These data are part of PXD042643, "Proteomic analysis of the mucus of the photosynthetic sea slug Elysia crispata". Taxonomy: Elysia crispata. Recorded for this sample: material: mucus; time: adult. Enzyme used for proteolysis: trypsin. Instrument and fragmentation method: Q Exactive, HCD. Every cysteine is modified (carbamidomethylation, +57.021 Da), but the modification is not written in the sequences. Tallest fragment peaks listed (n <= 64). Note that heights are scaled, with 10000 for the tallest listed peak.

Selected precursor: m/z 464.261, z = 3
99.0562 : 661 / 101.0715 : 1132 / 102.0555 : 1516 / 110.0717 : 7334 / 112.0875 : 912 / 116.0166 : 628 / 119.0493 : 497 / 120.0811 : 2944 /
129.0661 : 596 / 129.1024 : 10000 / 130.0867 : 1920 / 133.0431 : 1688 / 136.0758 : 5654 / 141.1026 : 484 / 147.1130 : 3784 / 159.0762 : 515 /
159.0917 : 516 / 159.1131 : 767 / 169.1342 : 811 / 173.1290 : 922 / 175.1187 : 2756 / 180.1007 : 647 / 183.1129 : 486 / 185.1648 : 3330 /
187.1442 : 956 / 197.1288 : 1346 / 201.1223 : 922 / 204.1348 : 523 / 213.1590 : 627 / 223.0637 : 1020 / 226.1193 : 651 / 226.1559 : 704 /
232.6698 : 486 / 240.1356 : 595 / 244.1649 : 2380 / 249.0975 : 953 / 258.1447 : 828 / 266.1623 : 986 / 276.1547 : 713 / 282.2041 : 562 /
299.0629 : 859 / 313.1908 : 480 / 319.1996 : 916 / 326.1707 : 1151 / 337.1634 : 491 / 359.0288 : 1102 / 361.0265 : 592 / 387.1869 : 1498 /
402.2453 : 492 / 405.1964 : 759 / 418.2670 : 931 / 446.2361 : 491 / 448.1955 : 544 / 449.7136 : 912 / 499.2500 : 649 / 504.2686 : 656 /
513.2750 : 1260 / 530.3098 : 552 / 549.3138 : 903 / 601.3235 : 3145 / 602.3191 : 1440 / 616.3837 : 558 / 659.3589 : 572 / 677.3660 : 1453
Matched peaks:
ion	m/z
y1	147.1130
y2	276.1547
y3	405.1964
y4	504.2686
y5	601.3235
b2	213.1590
b5	549.3138
b6	677.3660
y1-H2O	129.1024
y1-NH3	130.0867
y2-H2O	258.1447
y3-H2O	387.1869
b6-H2O	659.3589
a2	185.1648
internal PVE	326.1707
internal QHA	337.1634
imm(Q)	101.0715
imm(E)	102.0555
imm(H)	110.0717
Top candidate: LVQHAQIPVEEK, probability 99%
Intensity explained: 48% | Cleavages seen: 8 of 11 | From protein: Syntaxin-binding protein 1 (RRG08_018957, A0AAE1A597) | Residues: 424-435 | Measured neutral mass: 1389.761 Da | Stretches of unproven order: L1-V2, Q3-A5